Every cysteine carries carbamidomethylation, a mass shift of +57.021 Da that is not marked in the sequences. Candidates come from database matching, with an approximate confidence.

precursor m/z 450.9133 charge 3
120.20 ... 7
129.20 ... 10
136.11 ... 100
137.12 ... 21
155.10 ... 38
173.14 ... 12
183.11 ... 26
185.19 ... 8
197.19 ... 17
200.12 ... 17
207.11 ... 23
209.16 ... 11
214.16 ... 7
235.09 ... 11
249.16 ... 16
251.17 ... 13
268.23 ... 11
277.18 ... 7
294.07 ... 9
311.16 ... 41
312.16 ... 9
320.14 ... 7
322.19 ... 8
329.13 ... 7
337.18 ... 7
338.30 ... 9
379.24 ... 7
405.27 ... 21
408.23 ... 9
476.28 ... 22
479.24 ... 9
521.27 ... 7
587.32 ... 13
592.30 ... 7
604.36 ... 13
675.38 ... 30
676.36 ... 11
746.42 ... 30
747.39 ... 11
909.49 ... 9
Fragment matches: 136.11 -> imm Y; 155.10 -> y(1); 173.14 -> a(2); 183.11 -> b(2)-H2O; 251.17 -> y(2)-NH3; 268.23 -> y(2); 311.16 -> b(3)-H2O; 329.13 -> b(3); 338.30 -> y(6)²⁺; 405.27 -> y(3); 408.23 -> y(11)³⁺; 476.28 -> y(4); 587.32 -> b(5)-H2O or y(5)-NH3; 604.36 -> y(5); 675.38 -> y(6); 746.42 -> y(7); 909.49 -> y(8)
Proposed peptide: EAQLYAAQAHLK(+8.01) (confidence 0.99)
Modified residues: a heavy SILAC label on K12
Precursor error: -0.2 ppm
Intensity explained: 62%
Bond coverage: 10 of 11
Protein: Nuclear autoantigenic sperm protein (NASP, P49321)
Protein's organism: Homo sapiens
Residues the ladder does not order: A2-Q3

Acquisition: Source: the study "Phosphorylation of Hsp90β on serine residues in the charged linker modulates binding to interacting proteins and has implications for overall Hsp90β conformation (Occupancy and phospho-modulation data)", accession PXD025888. Taxon: Homo sapiens. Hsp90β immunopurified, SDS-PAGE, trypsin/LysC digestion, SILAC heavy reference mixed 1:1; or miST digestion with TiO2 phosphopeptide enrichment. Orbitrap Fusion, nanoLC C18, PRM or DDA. Instrument | Orbitrap Fusion. Fragment tolerance: 0.5 m/z.